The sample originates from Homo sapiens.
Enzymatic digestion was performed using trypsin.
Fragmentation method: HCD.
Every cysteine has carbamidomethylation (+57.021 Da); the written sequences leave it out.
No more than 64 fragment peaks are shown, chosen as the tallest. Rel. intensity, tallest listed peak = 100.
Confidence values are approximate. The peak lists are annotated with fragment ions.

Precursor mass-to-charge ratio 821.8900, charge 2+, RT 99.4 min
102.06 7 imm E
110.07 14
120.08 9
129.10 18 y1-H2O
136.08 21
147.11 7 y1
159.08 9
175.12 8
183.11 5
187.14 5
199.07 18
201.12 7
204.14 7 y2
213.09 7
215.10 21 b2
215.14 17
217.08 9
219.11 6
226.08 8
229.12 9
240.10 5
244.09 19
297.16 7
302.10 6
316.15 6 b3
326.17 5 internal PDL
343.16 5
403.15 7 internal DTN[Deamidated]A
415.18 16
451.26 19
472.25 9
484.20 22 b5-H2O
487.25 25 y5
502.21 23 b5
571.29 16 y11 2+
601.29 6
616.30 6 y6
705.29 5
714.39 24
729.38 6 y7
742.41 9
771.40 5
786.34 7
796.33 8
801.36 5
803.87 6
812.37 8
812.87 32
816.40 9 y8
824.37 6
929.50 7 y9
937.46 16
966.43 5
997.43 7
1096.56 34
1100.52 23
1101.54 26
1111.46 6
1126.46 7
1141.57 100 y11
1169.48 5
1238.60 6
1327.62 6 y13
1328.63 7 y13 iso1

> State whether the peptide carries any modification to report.
Yes, the peptide bears deamidation on N4.

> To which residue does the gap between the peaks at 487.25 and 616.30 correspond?
Peak-to-peak difference 129.05; matches glutamate (E), residue mass 129.04.

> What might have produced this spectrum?
VDTN[Deamidated]APDLSLEGPEGK (strong)

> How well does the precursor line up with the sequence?
Referenced to the computed m/z of 821.8940, the error is -4.8 ppm.